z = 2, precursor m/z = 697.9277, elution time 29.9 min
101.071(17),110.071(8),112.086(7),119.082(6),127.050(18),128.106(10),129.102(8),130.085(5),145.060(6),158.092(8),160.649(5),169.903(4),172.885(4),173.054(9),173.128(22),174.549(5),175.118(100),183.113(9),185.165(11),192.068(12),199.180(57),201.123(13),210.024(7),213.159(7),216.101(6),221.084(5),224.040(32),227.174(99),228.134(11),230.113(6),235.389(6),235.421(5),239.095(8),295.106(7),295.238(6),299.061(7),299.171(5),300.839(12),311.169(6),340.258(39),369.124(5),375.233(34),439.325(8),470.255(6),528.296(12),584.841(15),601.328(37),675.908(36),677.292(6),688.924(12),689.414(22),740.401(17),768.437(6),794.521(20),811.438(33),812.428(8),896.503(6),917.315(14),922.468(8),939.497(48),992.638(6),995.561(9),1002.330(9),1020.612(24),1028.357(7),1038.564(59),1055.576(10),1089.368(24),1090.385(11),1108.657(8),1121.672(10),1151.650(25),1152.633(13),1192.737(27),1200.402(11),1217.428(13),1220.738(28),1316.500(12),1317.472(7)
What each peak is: 101.071 [immonium Q] | 112.086 [immonium R-NH3] | 158.092 [y1-NH3+] | 173.128 [internal-TV-CO] | 175.118 [y1+] | 183.113 [internal-TV-H2O] | 185.165 [internal-IV-CO] | 199.180 [a2+] | 201.123 [internal-TV] | 213.159 [internal-IV] | 227.174 [b2+] | 228.134 [internal-VQ] | 299.171 [internal-VQA] | 340.258 [b3+] | 375.233 [y3+] | 439.325 [b4+] | 470.255 [y8-NH3++] | 528.296 [y9++] | 584.841 [y10++] | 601.328 [y5+] | 688.924 [precursor-H2O++] | 689.414 [precursor-NH3++] | 740.401 [y6-NH3+] | 794.521 [b7+] | 811.438 [y7-NH3+] | 939.497 [y8-NH3+] | 1020.612 [b9+] | 1038.564 [y9-NH3+] | 1121.672 [b10+] | 1151.650 [y10-NH3+] | 1192.737 [a11+] | 1220.738 [b11+]
Best candidate: LLIVQARPETVR
Posterior probability: 0.99
Competing matches: none found
Modified residues: none
Molecular formula: C62H111N19O17
Calculated monoisotopic mass: 1393.8405 Da
Precursor mass error: +0.2 ppm
Explained intensity: 66%
Cleavages seen: 7 of 11
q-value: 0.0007
Precursor neutral mass: 1393.841 Da
Order taken from the database: Q5-R7, P8-E9

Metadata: The digestion used trypsin. Measured on Q Exactive HF.